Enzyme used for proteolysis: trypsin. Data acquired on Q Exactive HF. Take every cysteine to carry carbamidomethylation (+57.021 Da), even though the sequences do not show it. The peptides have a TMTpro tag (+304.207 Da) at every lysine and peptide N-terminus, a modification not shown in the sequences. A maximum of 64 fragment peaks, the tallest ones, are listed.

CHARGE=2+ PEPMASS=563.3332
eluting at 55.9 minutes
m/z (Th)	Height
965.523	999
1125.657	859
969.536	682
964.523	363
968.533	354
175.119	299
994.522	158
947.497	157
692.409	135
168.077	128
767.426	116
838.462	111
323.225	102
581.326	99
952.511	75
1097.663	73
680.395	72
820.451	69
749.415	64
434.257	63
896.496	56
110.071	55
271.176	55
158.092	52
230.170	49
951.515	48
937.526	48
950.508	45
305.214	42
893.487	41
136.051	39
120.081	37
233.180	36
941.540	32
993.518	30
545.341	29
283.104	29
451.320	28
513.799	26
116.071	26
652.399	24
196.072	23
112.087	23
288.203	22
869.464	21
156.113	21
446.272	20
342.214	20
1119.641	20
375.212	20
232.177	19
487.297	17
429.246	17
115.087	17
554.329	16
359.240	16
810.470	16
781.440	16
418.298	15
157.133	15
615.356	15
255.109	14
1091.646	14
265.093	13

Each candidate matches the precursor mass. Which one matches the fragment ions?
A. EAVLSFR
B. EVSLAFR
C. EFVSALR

The answer is C.

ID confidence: 99%
What each peak is: immonium R-NH3 (112.087); immonium F (120.081); y1-NH3 (158.092); y1 (175.119); y2-NH3 (271.176); y2 (288.203); tag ion (305.214); y3-NH3 (342.214); y3 (359.240); y4-NH3 (429.246); b1 (434.257); y4 (446.272); y5 (545.341); parent-H2O²⁺ (554.329); b2 (581.326); a3 (652.399); b3 (680.395); y6 (692.409); b4-H2O (749.415); b4 (767.426); a5 (810.470); b5-H2O (820.451); b5 (838.462); parent (1125.657)